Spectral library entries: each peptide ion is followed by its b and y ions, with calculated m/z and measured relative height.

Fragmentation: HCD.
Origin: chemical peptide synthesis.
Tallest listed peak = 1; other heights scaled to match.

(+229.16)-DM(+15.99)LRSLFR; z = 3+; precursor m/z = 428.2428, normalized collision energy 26
(175.119) 0.609 = y(1)
(261.655) 0.046 = y(4)^2+
(322.187) 0.276 = y(2)
(339.706) 0.034 = y(5)^2+
(345.197) 0.988 = b(1)
(381.212) 0.184 = b(4)^2+
(396.248) 0.195 = y(6)^2+
(424.729) 0.046 = b(5)^2+
(435.271) 0.264 = y(3)
(469.766) 0.747 = y(7)^2+
(481.271) 0.368 = b(6)^2+
(492.233) 0.448 = b(2)
(522.303) 1.000 = y(4)
(554.805) 0.655 = b(7)^2+
(605.317) 0.092 = b(3)

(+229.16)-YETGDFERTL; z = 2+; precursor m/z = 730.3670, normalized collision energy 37
(132.102) 0.050 = y(1)
(233.150) 0.190 = y(2)
(389.251) 0.340 = y(3)
(393.234) 0.300 = b(1)
(518.293) 0.040 = y(4)
(522.276) 0.320 = b(2)
(614.296) 0.300 = b(8)^2+
(664.820) 0.070 = b(9)^2+
(665.362) 0.790 = y(5)
(680.345) 0.090 = b(4)
(780.389) 0.020 = y(6)
(795.372) 1.000 = b(5)
(837.410) 0.070 = y(7)
(938.458) 0.170 = y(8)
(942.441) 0.160 = b(6)
(1067.500) 0.120 = y(9)
(1071.483) 0.160 = b(7)

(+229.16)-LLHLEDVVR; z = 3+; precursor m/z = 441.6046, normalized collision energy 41
(175.119) 0.340 = y(1)
(274.187) 0.060 = y(2)
(297.202) 0.110 = b(3)^2+
(343.254) 0.940 = b(1)
(353.744) 0.020 = b(4)^2+
(373.256) 0.300 = y(3)
(418.266) 0.020 = b(5)^2+
(434.238) 0.020 = y(7)^2+
(456.338) 1.000 = b(2)
(475.779) 0.040 = b(6)^2+
(488.283) 0.180 = y(4)
(593.397) 0.160 = b(3)
(617.325) 0.240 = y(5)
(730.409) 0.160 = y(6)
(867.468) 0.020 = y(7)

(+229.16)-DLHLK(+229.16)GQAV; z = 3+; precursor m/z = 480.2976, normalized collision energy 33
(118.086) 0.093 = y(1)
(189.123) 0.140 = y(2)
(298.174) 1.000 = b(3)^2+
(345.197) 0.512 = b(1)
(354.716) 0.233 = b(4)^2+
(422.776) 0.023 = y(6)^2+
(458.281) 0.651 = b(2)
(491.306) 0.070 = y(7)^2+
(533.345) 0.651 = b(5)^2+
(547.848) 0.163 = y(8)^2+
(561.855) 0.396 = b(6)^2+
(595.340) 0.558 = b(3)
(625.885) 0.396 = b(7)^2+
(661.403) 0.116 = b(8)^2+
(731.461) 0.372 = y(5)
(844.545) 0.233 = y(6)

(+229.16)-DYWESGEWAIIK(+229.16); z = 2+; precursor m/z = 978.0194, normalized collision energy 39
(345.197) 0.770 = b(1)
(376.276) 1.000 = y(1)
(489.360) 0.630 = y(2)
(508.260) 0.460 = b(2)
(602.444) 0.270 = y(3)
(673.481) 0.230 = y(4)
(694.340) 0.330 = b(3)
(823.382) 0.430 = b(4)
(859.560) 0.160 = y(5)
(910.414) 0.200 = b(5)
(967.436) 0.160 = b(6)
(1045.624) 0.090 = y(7)
(1096.479) 0.530 = b(7)
(1132.656) 0.150 = y(8)
(1261.699) 0.060 = y(9)
(1282.558) 0.230 = b(8)
(1353.595) 0.290 = b(9)
(1466.679) 0.100 = b(10)

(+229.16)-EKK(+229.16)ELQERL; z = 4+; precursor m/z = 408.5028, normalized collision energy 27
(132.102) 0.080 = y(1)
(244.158) 0.050 = b(2)^2+
(288.203) 0.080 = y(2)
(417.246) 0.360 = y(3)
(422.786) 0.530 = b(3)^2+
(448.603) 0.040 = b(7)^3+
(487.308) 1.000 = b(2)
(543.850) 0.110 = b(5)^2+
(545.304) 1.000 = y(4)
(572.848) 0.170 = y(7)^2+
(658.388) 0.220 = y(5)
(787.431) 0.060 = y(6)

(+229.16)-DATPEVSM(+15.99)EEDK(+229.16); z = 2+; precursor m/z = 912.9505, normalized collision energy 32
(345.197) 0.330 = b(1)
(376.276) 0.770 = y(1)
(416.234) 0.340 = b(2)
(491.303) 0.160 = y(2)
(517.282) 1.000 = b(3)
(620.345) 0.140 = y(3)
(654.813) 0.080 = y(9)^2+
(705.337) 0.010 = y(10)^2+
(743.377) 0.250 = b(5)
(749.388) 0.090 = y(4)
(842.446) 0.230 = b(6)
(896.423) 0.040 = y(5)
(929.478) 0.080 = b(7)
(983.455) 0.130 = y(6)
(1076.513) 0.020 = b(8)
(1082.524) 0.060 = y(7)
(1205.556) 0.030 = b(9)
(1211.566) 0.010 = y(8)
(1308.619) 0.270 = y(9)
(1334.598) 0.030 = b(10)
(1409.667) 0.040 = y(10)
(1449.625) 0.120 = b(11)
(1480.704) 0.050 = y(11)

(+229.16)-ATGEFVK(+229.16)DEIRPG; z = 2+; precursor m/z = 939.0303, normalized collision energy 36
(173.092) 0.130 = y(2)
(301.207) 0.450 = b(1)
(329.193) 0.130 = y(3)
(402.255) 0.180 = b(2)
(442.277) 0.760 = y(4)
(459.276) 0.100 = b(3)
(571.320) 1.000 = y(5)
(588.319) 0.300 = b(4)
(596.361) 0.040 = b(7)^2+
(645.374) 0.110 = y(9)^2+
(653.874) 0.300 = b(8)^2+
(686.347) 0.120 = y(6)
(709.896) 0.030 = y(10)^2+
(718.395) 0.250 = b(9)^2+
(735.387) 0.190 = b(5)
(738.406) 0.050 = y(11)^2+
(774.937) 0.150 = b(10)^2+
(788.930) 0.090 = y(12)^2+
(834.456) 0.110 = b(6)
(852.988) 0.460 = b(11)^2+
(901.514) 0.030 = b(12)^2+
(1043.605) 0.110 = y(7)
(1142.673) 0.070 = y(8)
(1191.714) 0.060 = b(7)
(1289.741) 0.160 = y(9)
(1306.741) 0.400 = b(8)
(1418.784) 0.050 = y(10)
(1435.783) 0.150 = b(9)
(1475.806) 0.110 = y(11)
(1576.853) 0.180 = y(12)

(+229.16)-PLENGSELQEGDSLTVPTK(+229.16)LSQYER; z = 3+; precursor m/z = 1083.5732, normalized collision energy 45
(175.119) 0.340 = y(1)
(304.162) 0.040 = y(2)
(327.223) 0.030 = b(1)
(440.307) 0.420 = b(2)
(467.225) 0.060 = y(3)
(569.350) 0.500 = b(3)
(595.283) 0.070 = y(4)
(675.883) 0.100 = y(9)^2+
(682.315) 0.120 = y(5)
(683.393) 0.240 = b(4)
(740.414) 0.300 = b(5)
(795.400) 0.090 = y(6)
(827.446) 0.390 = b(6)
(956.489) 1.000 = b(7)
(1069.573) 0.270 = b(8)
(1152.657) 0.040 = y(7)
(1197.631) 0.130 = b(9)
(1253.705) 0.040 = y(8)
(1350.758) 0.290 = y(9)
(1498.722) 0.040 = b(12)
(1550.874) 0.050 = y(11)